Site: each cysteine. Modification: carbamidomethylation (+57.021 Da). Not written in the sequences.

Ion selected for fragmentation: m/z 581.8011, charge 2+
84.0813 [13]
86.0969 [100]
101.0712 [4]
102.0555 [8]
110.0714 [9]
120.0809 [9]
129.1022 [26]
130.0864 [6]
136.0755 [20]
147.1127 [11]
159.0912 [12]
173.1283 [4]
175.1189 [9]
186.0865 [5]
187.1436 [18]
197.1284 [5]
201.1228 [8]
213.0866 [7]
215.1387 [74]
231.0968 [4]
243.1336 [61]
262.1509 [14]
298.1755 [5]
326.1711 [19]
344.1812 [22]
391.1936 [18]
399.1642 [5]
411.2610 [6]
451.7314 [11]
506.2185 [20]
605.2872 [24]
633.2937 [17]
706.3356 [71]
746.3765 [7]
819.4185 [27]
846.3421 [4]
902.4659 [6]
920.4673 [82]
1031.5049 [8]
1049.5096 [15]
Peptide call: IETLTVDESR, 0.99
Mods: none
Molecular formula: C48H83N13O20
Precursor mass error: -0.1 ppm
Intensity explained: 76%
Bonds covered: 9 of 9
Source protein: Uncharacterized protein (A0A7M7GBE6)
Residues: 142-151
Residues the ladder does not order: none
Assignments:
- immonium L/I, 86.10
- immonium E, 102.06
- int TV-CO, 173.13
- y(1), 175.12
- int TV, 201.12
- int ET-H2O, 213.09
- a(2), 215.14
- int ET, 231.10
- b(2), 243.13
- y(2), 262.15
- b(3)-H2O, 326.17
- b(3), 344.18
- y(3), 391.19
- y(8)-H2O++, 451.73
- y(4), 506.22
- y(5), 605.29
- y(6), 706.34
- y(7), 819.42
- y(8), 920.47
- y(9)-H2O, 1031.50
- y(9), 1049.51

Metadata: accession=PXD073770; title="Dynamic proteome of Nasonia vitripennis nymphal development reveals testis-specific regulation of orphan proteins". The biological material was derived from Nasonia vitripennis. Proteomic profiling of heads, legs and testes of Nasonia vitripennis males across four successive pupal stages (white, red-eyed white, bicolor, black nymph), with a focus on testis differentiation. Each tissue and stage was sampled as three independent pools of 64 wasps. Cleaved with trypsin. Run on Q Exactive HF.